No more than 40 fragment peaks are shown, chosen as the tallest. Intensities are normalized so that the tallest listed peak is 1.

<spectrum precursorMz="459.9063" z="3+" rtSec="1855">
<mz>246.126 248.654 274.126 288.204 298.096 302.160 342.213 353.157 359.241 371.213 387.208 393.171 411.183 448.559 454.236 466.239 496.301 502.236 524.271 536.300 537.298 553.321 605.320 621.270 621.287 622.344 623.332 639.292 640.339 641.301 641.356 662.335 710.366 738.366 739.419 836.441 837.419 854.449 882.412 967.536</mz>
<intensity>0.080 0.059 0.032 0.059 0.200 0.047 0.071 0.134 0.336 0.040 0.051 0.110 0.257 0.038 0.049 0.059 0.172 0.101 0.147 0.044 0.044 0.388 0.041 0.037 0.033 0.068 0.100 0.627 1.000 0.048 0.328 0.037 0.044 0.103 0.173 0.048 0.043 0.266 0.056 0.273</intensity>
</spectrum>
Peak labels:
y2 +IR 288.204
y3 +A 359.241
y4 +H 496.301
y4²⁺ 248.654
y5 +G 553.321
y7 +VS 739.419
y8 +D 854.449
y9 +L 967.536
b2 +HC[Carbamidomethyl] 298.096
b3 +I 411.183
b4 +L 524.271
b5 +D 639.292
b6 +V 738.366
b8 +SG 882.412
y3-NH3 342.213
y5-NH3 536.300
y6-H2O 622.344
y6-NH3 623.332
y8-H2O 836.441
y8-NH3 837.419
b3-H2O 393.171
b5-H2O 621.287
a6 710.366
prec-NH3³⁺ 454.236
internal SGHA 353.157
internal C[Carbamidomethyl]IL 387.208
internal C[Carbamidomethyl]ILD 502.236
Peptide matches:
* HC[Carbamidomethyl]ILDVSGHAIR - confident
Modified residues: carbamidomethylation on C2
Molecular formula: C58H96N20O17S
Calculated monoisotopic mass: 1376.6983 Da
Precursor mass error: -0.9 ppm
Cleavages seen: 9 of 11
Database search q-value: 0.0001
Observed mass: 1376.697 Da

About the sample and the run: The sample analysed here came from Adineta vaga. Cleaved with trypsin. Data acquired on timsTOF Pro.